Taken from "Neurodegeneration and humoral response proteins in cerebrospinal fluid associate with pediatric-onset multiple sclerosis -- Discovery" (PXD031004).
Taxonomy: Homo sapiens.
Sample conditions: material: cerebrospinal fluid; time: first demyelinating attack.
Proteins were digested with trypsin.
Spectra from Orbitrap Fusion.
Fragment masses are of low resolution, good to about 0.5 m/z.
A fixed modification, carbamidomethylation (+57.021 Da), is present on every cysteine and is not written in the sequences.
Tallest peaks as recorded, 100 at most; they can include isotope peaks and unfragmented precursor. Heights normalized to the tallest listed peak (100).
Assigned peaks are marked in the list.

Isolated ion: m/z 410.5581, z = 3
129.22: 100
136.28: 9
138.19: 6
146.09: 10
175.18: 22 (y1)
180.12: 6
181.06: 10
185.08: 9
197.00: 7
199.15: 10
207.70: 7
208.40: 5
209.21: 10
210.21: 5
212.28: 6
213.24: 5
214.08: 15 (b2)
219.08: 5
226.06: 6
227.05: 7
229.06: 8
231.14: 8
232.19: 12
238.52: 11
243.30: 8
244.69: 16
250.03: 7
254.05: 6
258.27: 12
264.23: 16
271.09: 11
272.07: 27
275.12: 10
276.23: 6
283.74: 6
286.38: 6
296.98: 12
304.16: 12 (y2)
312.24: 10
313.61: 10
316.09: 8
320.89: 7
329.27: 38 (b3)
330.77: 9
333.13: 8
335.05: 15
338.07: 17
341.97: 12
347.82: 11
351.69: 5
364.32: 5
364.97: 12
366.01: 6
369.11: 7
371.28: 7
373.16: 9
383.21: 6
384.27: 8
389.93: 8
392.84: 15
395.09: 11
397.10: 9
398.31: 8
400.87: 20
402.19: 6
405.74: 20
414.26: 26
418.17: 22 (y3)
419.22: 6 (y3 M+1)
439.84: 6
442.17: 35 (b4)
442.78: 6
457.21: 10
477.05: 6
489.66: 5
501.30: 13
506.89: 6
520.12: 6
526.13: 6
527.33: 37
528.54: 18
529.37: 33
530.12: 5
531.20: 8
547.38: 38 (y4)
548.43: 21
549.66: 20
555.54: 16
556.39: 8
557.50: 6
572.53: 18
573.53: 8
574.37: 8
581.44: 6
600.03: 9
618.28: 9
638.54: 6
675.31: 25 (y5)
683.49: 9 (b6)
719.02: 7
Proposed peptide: GRDILKENER (confident, 99%)
Elemental formula: C50H88N18O18; Precursor error: +0.1 ppm; Matched intensity: 18%; Bond coverage: 8 of 9; Protein match: Contactin-4 (CNTN4, Q8IWV2); Protein's organism: Homo sapiens; Measured neutral mass: 1228.652 Da; Order taken from the database: G1-R2